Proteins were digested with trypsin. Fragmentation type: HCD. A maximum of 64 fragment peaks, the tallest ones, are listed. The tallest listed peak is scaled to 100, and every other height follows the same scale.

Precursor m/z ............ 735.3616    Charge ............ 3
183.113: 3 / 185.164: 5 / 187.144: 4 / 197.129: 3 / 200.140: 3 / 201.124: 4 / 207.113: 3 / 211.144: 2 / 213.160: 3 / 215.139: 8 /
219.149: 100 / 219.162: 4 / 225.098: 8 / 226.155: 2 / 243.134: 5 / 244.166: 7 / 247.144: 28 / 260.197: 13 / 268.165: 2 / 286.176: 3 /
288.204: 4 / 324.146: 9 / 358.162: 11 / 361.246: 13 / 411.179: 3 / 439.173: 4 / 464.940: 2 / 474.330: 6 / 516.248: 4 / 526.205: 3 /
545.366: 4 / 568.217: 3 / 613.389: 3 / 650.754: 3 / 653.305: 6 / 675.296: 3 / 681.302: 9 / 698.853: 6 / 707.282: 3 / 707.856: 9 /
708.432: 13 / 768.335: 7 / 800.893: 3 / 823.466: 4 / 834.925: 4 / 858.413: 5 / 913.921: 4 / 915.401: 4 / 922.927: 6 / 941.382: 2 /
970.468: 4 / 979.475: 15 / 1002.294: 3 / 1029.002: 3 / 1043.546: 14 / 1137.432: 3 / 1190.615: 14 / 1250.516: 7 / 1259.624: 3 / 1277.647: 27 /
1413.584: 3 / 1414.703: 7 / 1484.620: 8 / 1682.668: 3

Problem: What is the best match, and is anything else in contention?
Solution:
1) FVLEDWHSFGYDYALTLK [99%]

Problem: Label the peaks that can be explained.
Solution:
ion	m/z
a2	219.149
b2	247.144
y11	1277.647
y16++	979.475
y10	1190.615
y9	1043.546
y3	361.246
y2	260.197
y6	708.432
internal LED	358.162
y12++	707.856
internal WH	324.146
internal HS	225.098
internal LT	215.139
y12	1414.703
y12-H2O++	698.853
y15++	922.927
y4	474.330
internal LE	243.134
y14++	858.413
internal VL-CO	185.164
y16-H2O++	970.468
internal DWH	439.173
y5	545.366
internal LT-CO	187.144
y7	823.466
y15-H2O++	913.921
y13++	800.893
y11-H2O	1259.624
y17++	1029.002
internal VL	213.160
internal EDWH	568.217
internal LT-H2O	197.129
internal WHS	411.179
internal DWHS	526.205
internal ALT	286.176
internal ALT-H2O	268.165

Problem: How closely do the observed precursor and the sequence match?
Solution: Expected m/z 735.3615; deviation +0.2 ppm.

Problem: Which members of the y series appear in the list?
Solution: y2, y3, y4, y5, y6, y7, y9, y10, y11, y12, y13, y14, y15, y16 and y17.

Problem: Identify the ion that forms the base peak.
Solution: The peak at m/z 219.149 belongs to a2, i.e. the first 2 residues (FV), charge 1+, minus CO.

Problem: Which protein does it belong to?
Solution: Cyclopropane-fatty-acyl-phospholipid synthase (cfa1, Q4W549), residues 294 to 311.